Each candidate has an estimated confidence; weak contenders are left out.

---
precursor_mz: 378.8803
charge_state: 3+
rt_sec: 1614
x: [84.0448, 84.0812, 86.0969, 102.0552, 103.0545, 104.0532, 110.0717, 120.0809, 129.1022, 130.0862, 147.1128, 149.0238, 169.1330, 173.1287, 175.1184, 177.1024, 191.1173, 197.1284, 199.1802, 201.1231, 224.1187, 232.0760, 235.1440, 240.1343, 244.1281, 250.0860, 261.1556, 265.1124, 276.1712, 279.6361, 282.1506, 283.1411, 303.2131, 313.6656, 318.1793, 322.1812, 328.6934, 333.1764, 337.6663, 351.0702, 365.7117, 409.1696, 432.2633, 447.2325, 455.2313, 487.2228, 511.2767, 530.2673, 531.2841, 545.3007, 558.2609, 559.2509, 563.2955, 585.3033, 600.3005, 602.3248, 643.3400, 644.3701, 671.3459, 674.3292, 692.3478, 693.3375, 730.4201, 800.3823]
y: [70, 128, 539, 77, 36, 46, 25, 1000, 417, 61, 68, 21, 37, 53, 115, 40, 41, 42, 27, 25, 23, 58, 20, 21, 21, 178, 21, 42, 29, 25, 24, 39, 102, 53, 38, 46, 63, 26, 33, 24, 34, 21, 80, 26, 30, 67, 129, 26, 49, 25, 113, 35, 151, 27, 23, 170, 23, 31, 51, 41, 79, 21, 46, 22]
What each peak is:
y1 +K 147.11
y2 +N 261.16
y3 +G 318.18
y6 +GGL 545.30
y7 +G 602.32
y8 +K 730.42
y8 2+ 365.71
y11 2+ +SGF 511.28
b2 +IS 201.12
y1-H2O 129.10
y1-NH3 130.09
y2-NH3 244.13
y7-NH3 585.30
b3-H2O 240.13
a2 173.13
internal FK 276.17
imm K-NH3 84.08
imm L/I 86.10
imm F 120.08
Top hit: ISGFKGGGLGNK
Estimated confidence: 99%
Modified residues: none | Theoretical neutral mass: 1133.6193 Da | Precursor error: -0.2 ppm | Intensity explained: 56% | Bonds covered: 8 of 11 | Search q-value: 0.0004 | Source protein: BTB/POZ domain-containing adapter for CUL3-mediated RhoA degradation protein 2 (Tnfaip1, O70479) | Location: 17-28 | Protein's organism: Mus musculus

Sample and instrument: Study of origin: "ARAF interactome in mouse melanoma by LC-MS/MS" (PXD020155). The sample comes from Mus musculus. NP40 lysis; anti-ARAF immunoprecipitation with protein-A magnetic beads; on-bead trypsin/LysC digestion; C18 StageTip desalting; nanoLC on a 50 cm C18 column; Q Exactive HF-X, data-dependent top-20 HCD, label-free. Conditions of this sample: strain: NRAS-mutated mouse melanoma cells; material: cultured melanoma cells; medium: HAM F-12 with 10% fetal bovine serum; extract: anti-ARAF immunoprecipitation, on-bead tryptic digest. Enzyme used for proteolysis: trypsin. These are HCD spectra acquired on Q Exactive HF-X.